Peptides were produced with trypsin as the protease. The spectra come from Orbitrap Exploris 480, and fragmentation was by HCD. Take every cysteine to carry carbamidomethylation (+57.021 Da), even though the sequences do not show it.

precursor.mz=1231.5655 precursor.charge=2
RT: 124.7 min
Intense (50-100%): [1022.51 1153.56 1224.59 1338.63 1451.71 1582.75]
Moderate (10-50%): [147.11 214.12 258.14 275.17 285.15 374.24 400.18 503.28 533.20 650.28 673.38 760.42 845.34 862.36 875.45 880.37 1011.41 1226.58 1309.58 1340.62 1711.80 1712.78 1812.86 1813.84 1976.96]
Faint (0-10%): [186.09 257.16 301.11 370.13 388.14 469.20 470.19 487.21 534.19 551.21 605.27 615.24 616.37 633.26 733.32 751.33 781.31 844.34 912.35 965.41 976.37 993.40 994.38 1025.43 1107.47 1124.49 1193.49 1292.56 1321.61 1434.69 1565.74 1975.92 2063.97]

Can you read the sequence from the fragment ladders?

With a charge of 2+, the precursor at m/z 1231.5655 amounts to 2461.116 Da as a neutral molecule.

y ions read from the C-terminal end; the starting point is water plus a proton (19.018):
y1 147.11: +128.09 = K
y2 275.17: +128.06 = Q
y3 374.24: +99.07 = V
y4 503.28: +129.04 = E
y5 616.37: +113.09 = L/I
y6 673.38: +57.01 = G
y7 760.42: +87.04 = S
y8 875.45: +115.03 = D
y9 1022.51: +147.06 = F
y10 1153.56: +131.05 = M
y11 1224.59: +71.03 = A
y12 1338.63: +114.04 = N
y13 1451.71: +113.08 = L/I
y14 1582.75: +131.04 = M
y15 1711.80: +129.05 = E
y16 1812.86: +101.06 = T
y17 1975.92: +163.06 = Y
End of the y ladder to MH+: 486.20 = an unassigned stretch

b-ion series, N-terminus onward, starting at 1.007 (a proton):
b2 214.12: +213.11 = a gap that fits G + R, or N + V (order open)
b3 285.15: +71.03 = A
b4 400.18: +115.03 = D
b5 487.21: +87.03 = S
b6 650.28: +163.07 = Y
b7 751.33: +101.05 = T
b8 880.37: +129.04 = E
b9 1011.41: +131.04 = M
b10 1124.49: +113.08 = L/I
b12 1309.58: +185.09 = a gap that fits A + N, or G + Q (order open)

Combined: <gap 213.11>ADSYTEMLNAMFDSGLEVQK. These steps give only the mass of each gap. L stands for leucine or isoleucine, which have the same mass.

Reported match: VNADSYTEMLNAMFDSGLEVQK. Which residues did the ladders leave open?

213.11 Da is VN, whose residues add up to 213.111.
Total: 2461.114 Da calculated, 2461.116 Da from the precursor.

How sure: secure, 99%
Peak assignments: y1 (147.11), NA internal (186.09), b2 (214.12), a3 (257.16), y2-NH3 (258.14), y2 (275.17), b3 (285.15), NAD internal (301.11), y3 (374.24), NADS internal (388.14), b4 (400.18), b5-H2O (469.20), b5-NH3 (470.19), b5 (487.21), y4 (503.28), y5 (616.37), b6 (650.28), y6 (673.38), b7-H2O (733.32), b7 (751.33), y7 (760.42), b8-H2O (862.36), y8 (875.45), b8 (880.37), b9-H2O (993.40), b9-NH3 (994.38), b9 (1011.41), y9 (1022.51), b10-NH3 (1107.47), b10 (1124.49), y10 (1153.56), y11 (1224.59), b12-NH3 (1292.56), b12 (1309.58), y12-NH3 (1321.61), y12 (1338.63), y13-NH3 (1434.69), y13 (1451.71), y14-NH3 (1565.74), y14 (1582.75), y15 (1711.80), y16 (1812.86), y17 (1975.92)